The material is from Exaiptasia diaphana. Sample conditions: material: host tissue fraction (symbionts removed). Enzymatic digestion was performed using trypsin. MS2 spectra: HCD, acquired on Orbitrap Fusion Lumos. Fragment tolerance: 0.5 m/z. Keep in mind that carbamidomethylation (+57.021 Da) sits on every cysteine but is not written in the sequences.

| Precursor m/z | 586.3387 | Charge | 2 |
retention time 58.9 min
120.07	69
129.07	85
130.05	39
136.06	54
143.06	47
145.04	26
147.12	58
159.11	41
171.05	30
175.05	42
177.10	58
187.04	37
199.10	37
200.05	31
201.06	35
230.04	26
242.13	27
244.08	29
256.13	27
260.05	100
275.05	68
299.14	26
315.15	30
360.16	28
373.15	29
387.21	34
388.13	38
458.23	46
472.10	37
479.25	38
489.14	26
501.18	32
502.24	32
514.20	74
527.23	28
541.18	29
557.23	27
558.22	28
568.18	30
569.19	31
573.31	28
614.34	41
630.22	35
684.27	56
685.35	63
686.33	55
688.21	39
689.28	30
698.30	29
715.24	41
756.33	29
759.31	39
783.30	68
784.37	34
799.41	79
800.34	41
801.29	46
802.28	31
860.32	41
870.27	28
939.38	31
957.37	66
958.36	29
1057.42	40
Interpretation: SGDLNAIQIIK
Estimated probability: 99%
PTMs: none
Chemical formula: C51H90N14O17
Share of listed intensity explained: 27%
Bond coverage: 6 of 10
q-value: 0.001
Protein: T-complex protein 1 subunit beta (A0A913XD81)
Order taken from the database: S1-G2, D3-L4, Q8-I10
Assigned peaks: 129.07 is y1-H2O | 145.04 is b2 | 147.12 is y1 | 242.13 is y2-H2O | 260.05 is b3 or y2 | 373.15 is b4 or y3 | 501.18 is y4 | 514.20 is y9++ | 541.18 is b6-NH3 | 558.22 is b6 | 614.34 is y5 | 685.35 is y6 | 799.41 is y7 | 800.34 is y7 13C